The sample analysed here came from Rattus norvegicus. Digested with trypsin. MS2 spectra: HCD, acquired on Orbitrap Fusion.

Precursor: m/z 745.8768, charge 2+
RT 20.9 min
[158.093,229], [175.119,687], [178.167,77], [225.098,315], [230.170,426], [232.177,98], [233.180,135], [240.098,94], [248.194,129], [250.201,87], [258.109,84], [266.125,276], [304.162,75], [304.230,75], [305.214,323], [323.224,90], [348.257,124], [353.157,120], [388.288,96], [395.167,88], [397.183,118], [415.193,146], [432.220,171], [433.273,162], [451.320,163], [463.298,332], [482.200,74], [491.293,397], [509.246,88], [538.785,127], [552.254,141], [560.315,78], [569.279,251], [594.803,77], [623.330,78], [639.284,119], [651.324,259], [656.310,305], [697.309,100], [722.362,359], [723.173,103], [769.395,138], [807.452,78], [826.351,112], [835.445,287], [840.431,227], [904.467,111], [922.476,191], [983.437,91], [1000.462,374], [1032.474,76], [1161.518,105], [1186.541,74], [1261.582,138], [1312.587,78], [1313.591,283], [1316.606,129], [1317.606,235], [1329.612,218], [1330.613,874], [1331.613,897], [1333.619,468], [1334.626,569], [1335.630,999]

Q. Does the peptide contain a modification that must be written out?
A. Yes, the peptide is modified: a TMTpro tag on the N-terminus and carbamidomethylation on C2.

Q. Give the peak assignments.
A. y(1)-NH3 (158.093); y(1) (175.119); y(2) (304.162); tag ion (305.214); SHQ internal (353.157); HQE internal (395.167); y(3)-NH3 (415.193); y(3) (432.220); a(1) (463.298); SHQE internal (482.200); b(1) (491.293); y(4)-NH3 (552.254); y(4) (569.279); a(2) (623.330); y(5)-NH3 (639.284); b(2) (651.324); y(5) (656.310); b(3) (722.362); y(6) (769.395); a(4) (807.452); b(4) (835.445); y(7) (840.431); b(5)-H2O (904.467); b(5) (922.476); y(8)-NH3 (983.437); y(8) (1000.462)

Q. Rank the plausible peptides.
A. [TMTpro]-WC[Carbamidomethyl]ALSHQER
How sure: 0.99
Could also be: nothing close

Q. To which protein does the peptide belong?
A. Serotransferrin (Tf, P12346), residues 362 to 370; number of other genes with the same peptide: 1.

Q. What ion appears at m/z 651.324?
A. Ion b(2) is the peak at m/z 651.324: the first 2 residues (WC), charge 1+.

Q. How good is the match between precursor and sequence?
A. Using the theoretical m/z of 745.8783, one obtains an error of -2.0 ppm.